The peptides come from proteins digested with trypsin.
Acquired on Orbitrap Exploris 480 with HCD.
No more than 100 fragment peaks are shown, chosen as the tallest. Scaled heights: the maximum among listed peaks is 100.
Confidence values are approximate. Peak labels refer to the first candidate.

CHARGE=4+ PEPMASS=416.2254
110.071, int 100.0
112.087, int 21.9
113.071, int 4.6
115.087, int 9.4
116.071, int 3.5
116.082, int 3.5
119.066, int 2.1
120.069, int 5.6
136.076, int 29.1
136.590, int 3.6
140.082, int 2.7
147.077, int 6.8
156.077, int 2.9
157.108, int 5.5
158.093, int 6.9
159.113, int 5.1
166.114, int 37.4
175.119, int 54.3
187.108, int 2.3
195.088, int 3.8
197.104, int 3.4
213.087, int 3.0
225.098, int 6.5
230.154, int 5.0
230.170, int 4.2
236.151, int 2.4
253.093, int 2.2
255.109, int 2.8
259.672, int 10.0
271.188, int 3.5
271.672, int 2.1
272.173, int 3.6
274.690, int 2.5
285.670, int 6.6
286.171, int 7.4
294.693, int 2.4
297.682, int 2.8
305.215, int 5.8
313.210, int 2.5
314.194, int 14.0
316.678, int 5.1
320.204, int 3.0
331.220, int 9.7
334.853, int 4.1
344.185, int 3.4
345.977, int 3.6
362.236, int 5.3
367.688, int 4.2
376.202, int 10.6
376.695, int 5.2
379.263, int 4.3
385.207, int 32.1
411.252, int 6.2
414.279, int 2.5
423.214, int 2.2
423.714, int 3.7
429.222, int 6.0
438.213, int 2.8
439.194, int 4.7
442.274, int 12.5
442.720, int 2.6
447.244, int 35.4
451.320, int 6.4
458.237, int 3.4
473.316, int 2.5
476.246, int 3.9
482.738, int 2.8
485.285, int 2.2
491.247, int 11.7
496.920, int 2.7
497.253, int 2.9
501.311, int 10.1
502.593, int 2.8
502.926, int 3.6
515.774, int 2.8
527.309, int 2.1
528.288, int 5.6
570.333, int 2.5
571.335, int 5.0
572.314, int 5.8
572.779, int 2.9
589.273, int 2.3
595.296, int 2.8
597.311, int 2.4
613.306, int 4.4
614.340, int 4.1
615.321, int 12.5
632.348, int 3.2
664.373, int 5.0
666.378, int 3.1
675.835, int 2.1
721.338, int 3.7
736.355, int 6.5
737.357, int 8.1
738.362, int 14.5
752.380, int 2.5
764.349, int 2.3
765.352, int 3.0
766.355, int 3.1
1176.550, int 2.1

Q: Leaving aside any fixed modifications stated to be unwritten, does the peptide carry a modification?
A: Yes. Present: a TMTpro tag on the N-terminus.

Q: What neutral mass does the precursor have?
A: Take the m/z, subtract 1.00728, multiply what remains by 4, and you get 1660.872 Da.

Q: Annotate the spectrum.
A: 175.119 [y1] | 331.220 [y2] | 166.114 [y2²⁺] | 632.348 [y5] | 316.678 [y5²⁺] | 385.207 [y6²⁺] | 442.720 [y7²⁺] | 491.247 [y8²⁺] | 572.779 [y9²⁺] | 362.236 [b1] | 259.672 [b2²⁺] | 447.244 [b5²⁺] | 515.774 [b6²⁺] | 344.185 [b6³⁺] | 157.108 [y1-H2O] | 158.093 [y1-NH3] | 313.210 [y2-H2O] | 314.194 [y2-NH3] | 429.222 [y3-NH3] | 527.309 [y4-H2O] | 528.288 [y4-NH3] | 614.340 [y5-H2O] | 615.321 [y5-NH3] | 752.380 [y6-NH3] | 376.202 [y6-H2O²⁺] | 376.695 [y6-NH3²⁺] | 482.738 [y8-NH3²⁺] | 501.311 [b2-NH3] | 664.373 [b3-NH3] | 159.113 [internal-SV-CO] | 187.108 [internal-SV] | 197.104 [internal-HS-CO] | 213.087 [internal-PD] | 225.098 [internal-HS] | 253.093 [internal-DH] | 439.194 [internal-DHSV] | 458.237 [internal-SVDR] | 110.071 [immonium H] | 112.087 [immonium R-NH3] | 136.076 [immonium Y] | 305.215 [tag ion]

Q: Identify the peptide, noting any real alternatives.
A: (tmtpro)-GRYPDHSVDRR
Certainty: firm

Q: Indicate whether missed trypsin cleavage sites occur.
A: missed=2; after R2 and R10.

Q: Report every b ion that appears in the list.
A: b1, b2, b5 and b6.

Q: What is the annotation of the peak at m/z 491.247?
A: m/z 491.247 is y8²⁺: the last 8 residues (PDHSVDRR), charge 2+.

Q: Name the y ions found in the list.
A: y1, y2, y5, y6, y7, y8 and y9.